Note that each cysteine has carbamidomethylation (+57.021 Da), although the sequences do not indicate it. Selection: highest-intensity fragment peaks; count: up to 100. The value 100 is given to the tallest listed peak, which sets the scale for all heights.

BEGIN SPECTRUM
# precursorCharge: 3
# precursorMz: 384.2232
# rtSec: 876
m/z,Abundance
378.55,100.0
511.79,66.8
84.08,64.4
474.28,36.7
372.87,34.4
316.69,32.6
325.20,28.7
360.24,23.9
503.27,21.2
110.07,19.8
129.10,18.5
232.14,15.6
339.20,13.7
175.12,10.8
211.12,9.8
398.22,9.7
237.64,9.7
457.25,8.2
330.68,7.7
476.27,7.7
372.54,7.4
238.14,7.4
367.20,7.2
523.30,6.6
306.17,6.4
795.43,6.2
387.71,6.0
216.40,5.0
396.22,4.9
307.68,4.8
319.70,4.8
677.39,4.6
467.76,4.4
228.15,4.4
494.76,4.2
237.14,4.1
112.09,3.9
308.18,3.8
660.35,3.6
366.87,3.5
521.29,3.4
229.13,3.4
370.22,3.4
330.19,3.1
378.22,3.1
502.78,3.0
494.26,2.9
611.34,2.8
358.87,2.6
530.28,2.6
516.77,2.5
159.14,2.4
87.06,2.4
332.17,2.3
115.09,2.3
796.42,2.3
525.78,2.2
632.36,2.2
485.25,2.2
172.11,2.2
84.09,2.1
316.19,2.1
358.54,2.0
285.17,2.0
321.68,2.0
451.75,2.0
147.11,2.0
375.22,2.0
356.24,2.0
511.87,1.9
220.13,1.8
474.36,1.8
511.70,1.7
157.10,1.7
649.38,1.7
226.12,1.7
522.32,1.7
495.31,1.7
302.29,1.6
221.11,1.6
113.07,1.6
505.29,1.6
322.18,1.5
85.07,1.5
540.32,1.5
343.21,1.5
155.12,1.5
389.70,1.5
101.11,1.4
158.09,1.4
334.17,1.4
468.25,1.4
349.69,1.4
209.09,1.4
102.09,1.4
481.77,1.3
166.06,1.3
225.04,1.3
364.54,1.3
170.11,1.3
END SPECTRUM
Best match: KARPSHNKGR
Confidence: firm, 99%
Calculated monoisotopic mass: 1149.6479 Da
Share of listed intensity explained: 69%
Protein's organism: Ectocarpus siliculosus
Measured neutral mass: 1149.648 Da
Matched peaks: 84.08 is Imm-K-17, 87.06 is Imm-N, 101.11 is a(1), 110.07 is Imm-H, 112.09 is Imm-R-17, 158.09 is y(1)-17, 170.11 is b(3)-17^2+, 172.11 is y(3)-17^2+, 175.12 is y(1), 228.15 is internal-AR, 229.13 is y(4)-17^2+, 232.14 is y(2), 237.64 is y(4)^2+, 306.17 is y(5)^2+, 325.20 is internal-ARP, 330.19 is b(6)-18^2+, 330.68 is b(6)-17^2+, 339.20 is b(6)^2+, 343.21 is y(3)-17, 349.69 is y(6)^2+, 356.24 is b(3), 360.24 is y(3), 378.22 is prec-18^3+, 378.55 is prec-17^3+, 387.71 is b(7)-17^2+, 389.70 is y(7)-17^2+, 396.22 is b(7)^2+, 398.22 is y(7)^2+, 451.75 is b(8)-17^2+, 457.25 is y(4)-17, 474.28 is y(4), 476.27 is y(8)^2+, 502.78 is y(9)-18^2+, 503.27 is y(9)-17^2+, 511.79 is y(9)^2+, 522.32 is b(5)-18, 523.30 is b(5)-17, 540.32 is b(5), 611.34 is y(5), 660.35 is b(6)-17, 677.39 is b(6), 795.43 is y(7)

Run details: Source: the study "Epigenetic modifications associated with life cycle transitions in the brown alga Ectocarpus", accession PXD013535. The material is from Ectocarpus siliculosus. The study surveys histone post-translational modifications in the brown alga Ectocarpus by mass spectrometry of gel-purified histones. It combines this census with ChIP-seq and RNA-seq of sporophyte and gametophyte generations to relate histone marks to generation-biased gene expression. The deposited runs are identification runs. Sample details: strain: Ec32; material: histones from isolated nuclei; extract: acid-extracted histones, SDS-PAGE gel band, protease digest. Proteins were proteolysed with trypsin. Instrument: Q Exactive HF-X (fragmentation by HCD).